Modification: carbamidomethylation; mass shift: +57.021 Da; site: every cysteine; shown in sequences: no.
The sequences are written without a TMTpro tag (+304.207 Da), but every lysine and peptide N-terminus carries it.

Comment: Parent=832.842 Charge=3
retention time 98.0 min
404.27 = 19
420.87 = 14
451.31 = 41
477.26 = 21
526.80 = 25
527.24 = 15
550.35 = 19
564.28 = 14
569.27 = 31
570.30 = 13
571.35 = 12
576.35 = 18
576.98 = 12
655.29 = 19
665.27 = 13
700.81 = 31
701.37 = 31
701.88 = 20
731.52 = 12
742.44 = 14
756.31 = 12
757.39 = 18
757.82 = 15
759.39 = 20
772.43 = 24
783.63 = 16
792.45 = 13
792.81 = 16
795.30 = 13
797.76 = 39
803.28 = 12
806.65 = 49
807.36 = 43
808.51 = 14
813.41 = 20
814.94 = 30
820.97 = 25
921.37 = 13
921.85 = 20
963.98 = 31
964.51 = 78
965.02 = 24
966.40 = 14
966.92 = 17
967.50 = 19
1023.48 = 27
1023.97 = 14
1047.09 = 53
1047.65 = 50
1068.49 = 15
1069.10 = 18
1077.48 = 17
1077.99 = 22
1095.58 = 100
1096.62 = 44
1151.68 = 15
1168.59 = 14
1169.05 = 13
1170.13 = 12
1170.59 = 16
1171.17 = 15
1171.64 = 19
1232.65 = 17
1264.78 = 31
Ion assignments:
- y1, 451.31
- y2, 550.35
- y7, 1095.58
- y8, 1232.65
- y11++, 772.43
- y16++, 1047.09
- b1, 404.27
- b8, 1151.68
- b8++, 576.35
- b9, 1264.78
- b10++, 701.37
- b12++, 807.36
- b16++, 1023.48
- y7 isotope, 1096.62
Best match: VPPLELVVLHPDYAVVK
Reliability: 0.99
Modifications: only the fixed ones
Theoretical neutral mass: 2495.5013 Da
Matched intensity: 32%

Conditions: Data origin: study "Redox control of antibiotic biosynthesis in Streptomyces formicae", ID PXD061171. Sample organism: Streptomyces formicae. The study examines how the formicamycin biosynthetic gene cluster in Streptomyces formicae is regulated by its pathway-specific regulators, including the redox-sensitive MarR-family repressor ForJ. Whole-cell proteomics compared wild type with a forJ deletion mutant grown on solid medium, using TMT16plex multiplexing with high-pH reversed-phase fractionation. Sample conditions: material: whole-cell biomass; medium: SFM agar; time: 5 days growth. The protease here was trypsin. Fragmentation was carried out by CID, with Orbitrap Eclipse as the instrument. Fragment m/z values are accurate only to about 0.5.